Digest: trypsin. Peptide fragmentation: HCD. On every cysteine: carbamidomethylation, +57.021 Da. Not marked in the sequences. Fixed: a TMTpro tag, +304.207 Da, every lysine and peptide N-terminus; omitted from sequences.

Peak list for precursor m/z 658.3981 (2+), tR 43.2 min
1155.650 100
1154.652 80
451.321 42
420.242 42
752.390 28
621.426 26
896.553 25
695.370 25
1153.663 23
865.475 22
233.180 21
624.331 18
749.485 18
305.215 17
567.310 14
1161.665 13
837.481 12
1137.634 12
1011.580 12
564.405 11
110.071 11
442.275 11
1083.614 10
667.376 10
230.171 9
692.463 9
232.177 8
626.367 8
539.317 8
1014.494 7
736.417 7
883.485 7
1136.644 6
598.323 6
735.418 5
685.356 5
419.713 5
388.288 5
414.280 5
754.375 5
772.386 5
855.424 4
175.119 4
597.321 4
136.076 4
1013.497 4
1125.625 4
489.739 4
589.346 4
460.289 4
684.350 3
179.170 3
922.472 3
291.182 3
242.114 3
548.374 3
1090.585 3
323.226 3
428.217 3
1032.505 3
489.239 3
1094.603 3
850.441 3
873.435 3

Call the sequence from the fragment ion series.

The 2+ precursor ion, m/z 658.3981, has neutral mass 1314.782 Da.

y ladder, starting at 19.018 for water plus a proton, read from the C-terminus:
y1 451.321: +432.303 = K(+304.21)
y2 564.405: +113.084 = L/I
y3 621.426: +57.021 = G
y4 692.463: +71.037 = A
y5 749.485: +57.022 = G
y6 896.553: +147.068 = F
Gap between the last y ion and the whole peptide (MH+): 419.24 = D with the terminal +304.21

With a proton (1.007) as the starting point, the b ladder from the N-terminus reads:
b1 420.242: +419.235 = D with the terminal +304.21
b2 567.310: +147.068 = F
b3 624.331: +57.021 = G
b4 695.370: +71.039 = A
b5 752.390: +57.020 = G
b6 865.475: +113.085 = L/I
Mass difference, last b ion to MH+ minus H2O: 432.30 = K(+304.21)

The matched peptide reads DFGAGLK and has a calculated mass of 1314.779 Da. The ladders do not distinguish L from I.

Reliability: 0.99
Fragment assignments:
| m/z | ion |
|---|---|
| 451.321 | y1 +K |
| 564.405 | y2 +L |
| 621.426 | y3 +G |
| 692.463 | y4 +A |
| 749.485 | y5 +G |
| 896.553 | y6 +F |
| 420.242 | b1 +D |
| 567.310 | b2 +F |
| 624.331 | b3 +G |
| 695.370 | b4 +A |
| 752.390 | b5 +G |
| 865.475 | b6 +L |
| 539.317 | a2 |
| 667.376 | a4 |
| 837.481 | a6 |
| 305.215 | cleaved tag |